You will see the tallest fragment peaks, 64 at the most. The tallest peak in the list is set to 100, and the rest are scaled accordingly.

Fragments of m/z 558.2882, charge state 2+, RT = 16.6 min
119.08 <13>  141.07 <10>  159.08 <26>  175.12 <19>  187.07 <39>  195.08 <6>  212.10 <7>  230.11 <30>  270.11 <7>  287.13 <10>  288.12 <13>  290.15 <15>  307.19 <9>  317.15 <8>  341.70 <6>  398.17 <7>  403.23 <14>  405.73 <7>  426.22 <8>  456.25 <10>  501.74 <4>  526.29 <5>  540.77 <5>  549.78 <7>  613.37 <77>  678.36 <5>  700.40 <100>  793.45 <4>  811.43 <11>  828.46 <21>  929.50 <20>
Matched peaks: y1 at 175.12 | y2 at 290.15 | y3 at 403.23 | y5 at 613.37 | y5 2+ at 307.19 | y6 at 700.40 | y7 at 828.46 | y8 at 929.50 | b2 at 187.07 | b3 at 288.12 | y6-H2O 2+ at 341.70 | y7-NH3 at 811.43 | y7-H2O 2+ at 405.73 | y8-H2O 2+ at 456.25 | b3-H2O at 270.11 | b4-H2O at 398.17 | a2 at 159.08 | TQ-H2O internal at 212.10 | TQ internal at 230.11 | TQS internal at 317.15
Candidate: GETQSPLIDR
Est. probability: 0.99
PTMs: none; Chemical formula: C46H78N14O18; Calculated monoisotopic mass: 1114.5619 Da; Error: -0.0 ppm; Bond coverage: 7 of 9; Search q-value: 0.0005; Observed mass: 1114.562 Da

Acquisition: Sample details: material: biological traces on historical clothing; extract: SDS-PAGE single band, trypsin digest. Protein digestion was performed with trypsin. The mass spectrometer used for acquisition was Orbitrap Astral.